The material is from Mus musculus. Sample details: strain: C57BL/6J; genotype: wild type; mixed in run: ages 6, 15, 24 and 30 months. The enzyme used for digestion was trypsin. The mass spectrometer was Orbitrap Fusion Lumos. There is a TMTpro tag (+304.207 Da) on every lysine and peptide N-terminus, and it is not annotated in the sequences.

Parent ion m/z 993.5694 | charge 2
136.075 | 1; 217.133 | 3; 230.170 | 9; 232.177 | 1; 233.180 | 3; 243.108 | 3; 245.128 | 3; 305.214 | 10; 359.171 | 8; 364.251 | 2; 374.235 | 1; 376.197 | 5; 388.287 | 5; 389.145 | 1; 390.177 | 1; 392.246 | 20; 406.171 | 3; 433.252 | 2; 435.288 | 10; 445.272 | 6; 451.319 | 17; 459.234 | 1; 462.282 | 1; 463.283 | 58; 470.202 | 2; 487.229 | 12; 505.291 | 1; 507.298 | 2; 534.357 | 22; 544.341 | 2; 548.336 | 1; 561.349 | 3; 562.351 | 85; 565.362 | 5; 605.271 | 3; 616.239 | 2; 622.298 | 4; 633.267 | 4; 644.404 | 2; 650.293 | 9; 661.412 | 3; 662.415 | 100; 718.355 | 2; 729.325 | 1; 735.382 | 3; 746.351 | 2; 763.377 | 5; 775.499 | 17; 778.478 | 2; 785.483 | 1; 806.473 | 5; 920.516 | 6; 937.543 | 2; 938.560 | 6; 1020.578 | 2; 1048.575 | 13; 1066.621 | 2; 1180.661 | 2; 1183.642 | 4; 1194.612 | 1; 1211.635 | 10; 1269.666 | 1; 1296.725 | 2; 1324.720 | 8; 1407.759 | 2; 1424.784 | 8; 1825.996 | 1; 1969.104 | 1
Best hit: SAVPFNQYLPNK
Certainty: 99%
Molecular formula: C80[13C]14H146N18[15N]4O24
Calculated monoisotopic mass: 1985.1231 Da
Precursor mass error: +0.6 ppm
Explained intensity: 87%
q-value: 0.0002
Taxon: Mus musculus
Precursor neutral mass: 1985.124 Da
Order not shown by the fragments: P4-F5
Fragment assignments:
136.075,immonium Y
217.133,internal-PF-CO
243.108,internal-NQ
245.128,internal-PF
305.214,tag ion
359.171,internal-PFN
364.251,a1+
390.177,internal-FNQ
392.246,b1+
406.171,internal-NQY
435.288,a2+
445.272,b2-H2O+
451.319,y1+
463.283,b2+
487.229,internal-PFNQ
534.357,a3+
544.341,b3-H2O+
548.336,y2-NH3+
562.351,b3+
565.362,y2+
644.404,y3-H2O+
650.293,internal-PFNQY
662.415,y3+
763.377,internal-PFNQYL
775.499,y4+
778.478,a5+
806.473,b5+
920.516,b6+
938.560,y5+
1020.578,a7+
1048.575,b7+
1066.621,y6+
1180.661,y7+
1183.642,a8+
1194.612,b8-NH3+
1211.635,b8+
1296.725,a9+
1324.720,b9+
1407.759,y9-NH3+
1424.784,y9+